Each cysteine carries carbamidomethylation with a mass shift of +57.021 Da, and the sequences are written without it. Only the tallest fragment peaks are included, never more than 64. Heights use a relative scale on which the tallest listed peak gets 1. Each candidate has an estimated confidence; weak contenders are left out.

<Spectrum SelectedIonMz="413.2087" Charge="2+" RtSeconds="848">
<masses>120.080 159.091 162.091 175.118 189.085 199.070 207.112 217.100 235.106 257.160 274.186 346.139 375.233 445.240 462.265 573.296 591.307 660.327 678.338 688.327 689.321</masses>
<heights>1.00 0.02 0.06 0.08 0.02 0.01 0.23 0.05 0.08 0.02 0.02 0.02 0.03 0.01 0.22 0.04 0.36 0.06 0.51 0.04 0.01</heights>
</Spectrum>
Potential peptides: {"FSESTVR": "almost certain"}
PTMs: none
Elemental formula: C35H56N10O13
Bond coverage: 6 of 6
Protein match: Chondroitin proteoglycan-2 (cpg-2, P41996)
Species: Caenorhabditis elegans
Neutral mass: 824.403 Da
Ions assigned: 120.080 F immonium, 678.338 y6, 591.307 y5, 207.112 a2, 462.265 y4, 235.106 b2, 175.118 y1, 660.327 y6-18, 573.296 y5-18, 375.233 y3, 189.085 ST internal, 346.139 b3-18, 257.160 y2-17, 274.186 y2, 445.240 y4-17

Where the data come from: The sample under study is from Caenorhabditis elegans. The sample: material: embryos; treatment: heat stress (26 °C); extract: GFP-Trap immunoprecipitation. Digestion protease: trypsin. MS instrument: Orbitrap Exploris 480 | fragmentation: HCD.